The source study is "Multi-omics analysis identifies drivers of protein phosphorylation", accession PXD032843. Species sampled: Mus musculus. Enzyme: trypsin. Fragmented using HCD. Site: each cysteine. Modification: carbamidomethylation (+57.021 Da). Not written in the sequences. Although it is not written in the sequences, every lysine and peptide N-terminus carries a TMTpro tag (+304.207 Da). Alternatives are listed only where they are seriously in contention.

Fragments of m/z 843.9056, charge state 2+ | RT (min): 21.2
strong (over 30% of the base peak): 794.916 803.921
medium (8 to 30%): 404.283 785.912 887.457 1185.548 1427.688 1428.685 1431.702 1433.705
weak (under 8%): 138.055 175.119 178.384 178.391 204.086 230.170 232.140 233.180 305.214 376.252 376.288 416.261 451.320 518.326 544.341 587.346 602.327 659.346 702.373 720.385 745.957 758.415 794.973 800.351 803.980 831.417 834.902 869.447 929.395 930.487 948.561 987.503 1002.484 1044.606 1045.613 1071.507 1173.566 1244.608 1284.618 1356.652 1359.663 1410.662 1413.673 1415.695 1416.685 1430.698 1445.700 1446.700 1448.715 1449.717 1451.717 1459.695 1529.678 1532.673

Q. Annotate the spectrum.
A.
* 175.119 = y1 +R
* 232.140 = y2 +G
* 416.261 = y4 +AL
* 602.327 = y6 +GE
* 659.346 = y7 +G
* 758.415 = y8 +V
* 887.457 = y9 +E
* 1002.484 = y10 +D
* 404.283 = b1 +V
* 518.326 = b2 +N
* 800.351 = b4 +S(ph)D
* 929.395 = b5 +E
* 869.447 = y9-18
* 1071.507 = y11-98
* 1185.548 = y12-98
* 587.346 = b3-98
* 702.373 = b4-98
* 831.417 = b5-98
* 930.487 = b6-98
* 987.503 = b7-98
* 1173.566 = b9-98
* 1244.608 = b10-98
* 376.288 = a1
* 794.916 = precursor-98(2+)
* 834.902 = precursor-18(2+)
* 305.214 = intact tag

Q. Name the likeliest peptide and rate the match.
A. VNS(ph)DEVGGEALGR (confident)

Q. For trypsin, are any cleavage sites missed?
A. No missed cleavages.

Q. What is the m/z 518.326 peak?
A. m/z 518.326 is b2: the first 2 residues (VN), charge 1+.

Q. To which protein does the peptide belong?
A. Hemoglobin subunit beta-1 (Hbb-b1, P02088), residues 19 to 31 (other genes whose proteins hold it: 4).